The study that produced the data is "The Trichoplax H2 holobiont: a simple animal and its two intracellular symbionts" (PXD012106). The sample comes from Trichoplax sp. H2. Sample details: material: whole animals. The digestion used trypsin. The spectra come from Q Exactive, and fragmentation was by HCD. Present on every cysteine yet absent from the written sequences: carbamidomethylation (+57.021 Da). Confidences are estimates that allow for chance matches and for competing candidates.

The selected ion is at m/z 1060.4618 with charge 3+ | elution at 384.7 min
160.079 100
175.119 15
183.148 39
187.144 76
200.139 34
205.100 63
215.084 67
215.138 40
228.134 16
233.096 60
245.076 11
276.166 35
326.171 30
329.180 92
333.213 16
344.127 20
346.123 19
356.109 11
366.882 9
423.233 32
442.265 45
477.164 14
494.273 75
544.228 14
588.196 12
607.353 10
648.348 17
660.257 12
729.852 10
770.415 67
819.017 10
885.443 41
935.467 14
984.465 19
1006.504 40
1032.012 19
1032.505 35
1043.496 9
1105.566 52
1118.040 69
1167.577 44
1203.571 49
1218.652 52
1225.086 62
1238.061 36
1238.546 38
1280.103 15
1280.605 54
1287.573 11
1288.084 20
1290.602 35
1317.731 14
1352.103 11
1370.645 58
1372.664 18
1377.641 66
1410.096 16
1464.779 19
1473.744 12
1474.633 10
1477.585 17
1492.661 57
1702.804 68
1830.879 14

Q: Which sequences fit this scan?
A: MTEDEVNDMFHGAPIDSSGNFDYIAFTR (very high, 99%)

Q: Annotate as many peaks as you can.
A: y1+ at 175.119, a2+ at 205.100, b2-H2O+ at 215.084, b2+ at 233.096, internal ED at 245.076, y2+ at 276.166, internal PID at 326.171, b3-H2O+ at 344.127, internal TED at 346.123, y3+ at 423.233, b4+ at 477.164, y4+ at 494.273, b5-H2O+ at 588.196, y5+ at 607.353, y6+ at 770.415, y7+ at 885.443, y18++ at 984.465, y8+ at 1032.505, y10+ at 1203.571, y22++ at 1238.061, y23++ at 1287.573, y23++ isotope at 1288.084, y11+ at 1290.602, y24++ at 1352.103, y12+ at 1377.641, y13-H2O+ at 1474.633, b13+ at 1477.585, y13+ at 1492.661, y15+ at 1702.804, y17+ at 1830.879

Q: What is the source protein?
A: EF-hand domain-containing protein (TRIADDRAFT_38442, B3SB79, Trichoplax adhaerens), residues 134 to 161.

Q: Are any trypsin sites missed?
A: Count: 0.

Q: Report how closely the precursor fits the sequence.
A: theoretical_mz=1060.4622; error=-0.4 ppm.

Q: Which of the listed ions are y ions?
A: y1, y2, y3, y4, y5, y6, y7, y8, y10, y11, y12, y13, y15, y17, y18, y22, y23 and y24.